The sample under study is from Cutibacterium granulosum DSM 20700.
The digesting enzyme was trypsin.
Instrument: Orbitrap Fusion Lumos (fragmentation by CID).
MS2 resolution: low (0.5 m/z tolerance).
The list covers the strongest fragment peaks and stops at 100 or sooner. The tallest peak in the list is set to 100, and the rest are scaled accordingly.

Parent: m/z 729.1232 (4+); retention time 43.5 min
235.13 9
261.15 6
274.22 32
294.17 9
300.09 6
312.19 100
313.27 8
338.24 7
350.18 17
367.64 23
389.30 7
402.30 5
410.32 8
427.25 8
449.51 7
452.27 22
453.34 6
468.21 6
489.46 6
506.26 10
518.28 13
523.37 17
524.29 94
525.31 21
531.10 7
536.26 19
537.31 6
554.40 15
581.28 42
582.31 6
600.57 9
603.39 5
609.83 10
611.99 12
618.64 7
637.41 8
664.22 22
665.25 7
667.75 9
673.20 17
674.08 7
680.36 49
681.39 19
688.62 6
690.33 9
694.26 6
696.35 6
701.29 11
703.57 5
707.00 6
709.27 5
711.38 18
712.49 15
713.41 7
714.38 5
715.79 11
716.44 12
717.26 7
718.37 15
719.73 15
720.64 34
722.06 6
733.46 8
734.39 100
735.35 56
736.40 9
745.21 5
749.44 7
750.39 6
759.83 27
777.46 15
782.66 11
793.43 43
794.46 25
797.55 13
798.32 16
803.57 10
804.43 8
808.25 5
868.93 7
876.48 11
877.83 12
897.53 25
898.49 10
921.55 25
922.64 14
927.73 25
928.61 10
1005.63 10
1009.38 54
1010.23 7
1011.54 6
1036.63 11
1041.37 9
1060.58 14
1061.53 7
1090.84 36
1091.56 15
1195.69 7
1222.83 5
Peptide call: DRFVTALKEEHQVGSGVYYPIPN[Deamidated]HR
Reliability: firm
Formula: C131H197N37O39; Monoisotopic mass: 2912.4569 Da; Precursor error: +2.3 ppm; Intensity explained: 41%; Order not fixed by the main ion series: D1-V4, T5-A6, K8-V13, G14-G16, V17-Y18, H24-R25
Peak labels: 312.19 -> y2, 427.25 -> y3, 524.29 -> y4, 637.41 -> y5, 734.39 -> y6, 897.53 -> y7, 518.28 -> b4, 690.33 -> b6, 803.57 -> b7, 777.46 -> b13^2, 877.83 -> b16^2, 1009.38 -> b18^2, 1090.84 -> b19^2, 1195.69 -> b21^2, 294.17 -> y2-18, 506.26 -> y4-18, 716.44 -> y6-18, 927.73 -> b17^2 or y16^2, 1060.58 -> y8 or b9, 525.31 -> y4+i, 717.26 -> y6-18+i, 735.35 -> y6+i, 898.49 -> y7+i